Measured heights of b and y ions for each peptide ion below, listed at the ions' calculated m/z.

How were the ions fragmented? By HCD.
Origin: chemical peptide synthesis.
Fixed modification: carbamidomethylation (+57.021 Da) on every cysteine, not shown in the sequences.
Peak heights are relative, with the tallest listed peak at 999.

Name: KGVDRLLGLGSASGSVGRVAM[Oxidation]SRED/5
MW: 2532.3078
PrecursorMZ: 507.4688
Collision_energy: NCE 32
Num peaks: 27
134.045 55 y_1
186.124 7 b_2
278.664 9 b_5^2+
379.189 37 y_10^3+
391.748 27 b_7^2+
400.219 26 b_4
408.200 13 y_11^3+
418.910 28 b_13^3+
419.188 16 y_3
420.259 156 b_8^2+
476.801 153 b_9^2+
490.235 23 y_8^2+
505.311 314 b_10^2+
506.221 44 y_4
518.746 999 y_9^2+
548.827 530 b_11^2+
568.280 536 y_10^2+
584.346 277 b_12^2+
611.796 416 y_11^2+
627.862 39 b_13^2+
640.307 695 y_12^2+
656.373 63 b_14^2+
683.823 362 y_13^2+
699.889 52 b_15^2+
719.341 28 y_14^2+
782.488 19 b_7
839.510 21 b_8

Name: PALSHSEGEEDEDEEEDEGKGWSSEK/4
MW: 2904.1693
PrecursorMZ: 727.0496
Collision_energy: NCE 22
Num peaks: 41
147.113 177 y_1
169.097 521 b_2
253.640 271 b_5^2+
282.181 108 b_3
297.156 277 b_6^2+
361.677 748 b_7^2+
363.187 82 y_3
390.188 228 b_8^2+
439.722 142 y_8^2+
450.219 114 y_4
454.709 999 b_9^2+
504.243 292 y_9^2+
506.272 227 b_5
519.230 863 b_10^2+
561.757 145 y_10^2+
576.744 776 b_11^2+
623.582 130 y_16^3+
626.278 302 y_11^2+
641.265 479 b_12^2+
666.596 114 y_17^3+
690.799 361 y_12^2+
693.320 404 y_6
698.779 507 b_13^2+
722.347 461 b_7
755.321 419 y_13^2+
763.300 157 b_14^2+
812.834 763 y_14^2+
827.821 177 b_15^2+
875.339 160 y_23^3+
877.348 536 b_24^3+
877.355 536 y_15^2+
908.411 165 b_9
913.034 690 y_24^3+
934.869 430 y_16^2+
936.713 572 y_25^3+
949.856 118 b_17^2+
999.390 432 y_17^2+
1063.911 119 y_18^2+
1092.422 439 y_19^2+
1156.943 134 y_20^2+
1200.459 153 y_21^2+

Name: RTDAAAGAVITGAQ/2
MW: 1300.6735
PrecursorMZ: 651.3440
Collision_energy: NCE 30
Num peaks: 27
147.076 999 y_1
218.114 312 y_2
258.156 9 b_2
275.135 195 y_3
322.162 14 b_7^2+
357.680 148 b_8^2+
373.183 51 b_3
376.183 434 y_4
407.214 360 b_9^2+
444.220 20 b_4
463.756 148 b_10^2+
489.267 136 y_5
514.280 121 b_11^2+
515.257 60 b_5
542.791 31 b_12^2+
578.309 17 b_13^2+
586.294 81 b_6
588.335 24 y_6
643.316 60 b_7
714.353 358 b_8
716.394 6 y_8
787.431 9 y_9
813.421 783 b_9
926.505 560 b_10
1027.553 275 b_11
1084.575 189 b_12
1155.612 402 b_13

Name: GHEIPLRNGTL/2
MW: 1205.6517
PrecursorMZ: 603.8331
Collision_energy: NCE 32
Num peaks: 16
132.102 18 y_1
195.088 515 b_2
233.150 10 y_2
324.130 731 b_3
385.730 6 y_7^2+
402.230 8 b_7^2+
437.214 149 b_4
487.762 7 b_9^2+
538.286 30 b_10^2+
560.315 24 y_5
575.322 40 y_10^2+
673.399 24 y_6
770.452 999 y_7
883.536 289 y_8
974.517 9 b_9
1012.579 424 y_9

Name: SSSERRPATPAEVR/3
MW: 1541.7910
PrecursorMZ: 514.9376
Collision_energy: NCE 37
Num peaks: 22
175.071 118 b_2
175.119 380 y_1
274.187 985 y_2
286.164 230 y_5^2+
336.687 11 y_6^2+
352.178 173 b_6^2+
403.230 54 y_3
420.732 22 y_8^2+
436.223 26 b_8^2+
474.267 130 y_4
486.746 116 b_9^2+
498.783 52 y_9^2+
535.273 16 b_10^2+
547.247 20 b_5
570.791 199 b_11^2+
571.320 614 y_5
635.313 999 b_12^2+
672.367 89 y_6
684.847 82 b_13^2+
703.348 38 b_6
743.405 35 y_7
840.457 223 y_8

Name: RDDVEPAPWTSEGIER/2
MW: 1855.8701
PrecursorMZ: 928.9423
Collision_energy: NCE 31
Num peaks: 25
175.119 474 y_1
272.135 293 b_2
304.162 16 y_2
387.162 999 b_3
474.267 416 y_4
486.231 168 b_4
537.764 25 y_9^2+
615.273 852 b_5
690.342 59 y_6
720.823 24 b_13^2+
783.363 297 b_7
791.389 58 y_7
1066.495 53 b_9
1074.521 174 y_9
1145.559 17 y_10
1167.543 24 b_10
1242.611 615 y_11
1254.575 20 b_11
1371.654 72 y_12
1383.618 121 b_12
1440.639 27 b_13
1470.722 258 y_13
1553.723 18 b_14
1585.749 51 y_14
1700.776 16 y_15

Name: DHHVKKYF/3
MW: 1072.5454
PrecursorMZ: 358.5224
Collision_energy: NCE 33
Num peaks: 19
166.086 753 y_1
195.580 77 b_3^2+
253.093 999 b_2
293.173 13 y_4^2+
309.161 22 b_5^2+
329.150 111 y_2
342.708 72 y_5^2+
373.209 116 b_6^2+
390.152 743 b_3
411.237 260 y_6^2+
454.741 139 b_7^2+
457.245 142 y_3
479.767 40 y_7^2+
489.220 150 b_4
585.340 135 y_4
617.315 33 b_5
684.408 24 y_5
745.410 16 b_6
821.467 11 y_6